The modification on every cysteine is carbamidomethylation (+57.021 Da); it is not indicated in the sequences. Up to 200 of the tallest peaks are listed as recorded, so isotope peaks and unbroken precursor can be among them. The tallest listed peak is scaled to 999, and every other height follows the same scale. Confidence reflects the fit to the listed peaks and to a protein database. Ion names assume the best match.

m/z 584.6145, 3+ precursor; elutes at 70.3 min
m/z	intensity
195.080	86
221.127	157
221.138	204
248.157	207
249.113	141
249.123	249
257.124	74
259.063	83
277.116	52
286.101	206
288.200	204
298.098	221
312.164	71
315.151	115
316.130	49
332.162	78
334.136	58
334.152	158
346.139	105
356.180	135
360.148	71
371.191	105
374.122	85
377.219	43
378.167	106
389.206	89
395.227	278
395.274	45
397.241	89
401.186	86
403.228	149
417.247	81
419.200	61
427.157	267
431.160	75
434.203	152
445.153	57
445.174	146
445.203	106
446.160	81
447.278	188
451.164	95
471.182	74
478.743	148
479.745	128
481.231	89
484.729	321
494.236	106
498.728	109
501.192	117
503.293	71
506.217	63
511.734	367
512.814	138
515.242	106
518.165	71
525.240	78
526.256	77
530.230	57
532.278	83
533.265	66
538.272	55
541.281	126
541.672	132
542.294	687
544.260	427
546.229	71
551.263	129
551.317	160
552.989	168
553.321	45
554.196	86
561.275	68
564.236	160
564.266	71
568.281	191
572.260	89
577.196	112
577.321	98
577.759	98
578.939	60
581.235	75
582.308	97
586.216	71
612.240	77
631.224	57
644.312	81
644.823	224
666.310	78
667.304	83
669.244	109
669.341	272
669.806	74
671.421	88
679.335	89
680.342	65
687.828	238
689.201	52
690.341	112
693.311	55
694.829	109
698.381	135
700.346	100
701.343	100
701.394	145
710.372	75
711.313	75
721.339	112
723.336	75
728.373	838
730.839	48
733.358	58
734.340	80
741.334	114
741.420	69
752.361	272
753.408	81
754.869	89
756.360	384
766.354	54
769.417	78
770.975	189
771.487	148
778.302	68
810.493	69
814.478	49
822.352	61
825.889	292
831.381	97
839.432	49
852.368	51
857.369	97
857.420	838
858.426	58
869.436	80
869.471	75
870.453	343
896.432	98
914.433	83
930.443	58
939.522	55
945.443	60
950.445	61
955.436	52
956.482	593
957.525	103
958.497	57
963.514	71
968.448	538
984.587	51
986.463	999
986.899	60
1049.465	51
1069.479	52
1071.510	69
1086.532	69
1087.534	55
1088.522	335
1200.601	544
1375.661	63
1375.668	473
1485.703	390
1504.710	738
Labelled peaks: y2 +LR (288.20); y3 +E (417.25); y4 +D (532.28); y5 +H (669.34); y6 +S (756.36); y7 +L (869.44); y8 +S (956.48); y8++ (478.74); y9++ +M (544.26); y10 +L (1200.60); y11++ +S (644.31); y12++ +S (687.83); y13++ +E (752.36); y14++ +F (825.89); b2 +TF (249.12); b3 +E (378.17); y4-NH3 (515.24); y12-NH3++ (679.34); y13-H2O (1485.70); b3-H2O (360.15); a2 (221.13); precursor-NH3+++ (578.94); internal SLM (332.16)
Call: TFESSLMSLSHDELR (0.99)
Modifications: none | Molecular formula: C74H118N20O27S | Calculated monoisotopic mass: 1750.8196 Da | Intensity explained: 21% | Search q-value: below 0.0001 | Species: Flavobacterium johnsoniae | Measured neutral mass: 1750.822 Da | Order taken from the database: L14-R15

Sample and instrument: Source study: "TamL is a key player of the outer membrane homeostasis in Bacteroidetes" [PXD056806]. This sample is of Flavobacterium johnsoniae origin. Protease: trypsin. Spectra were acquired on timsTOF Pro.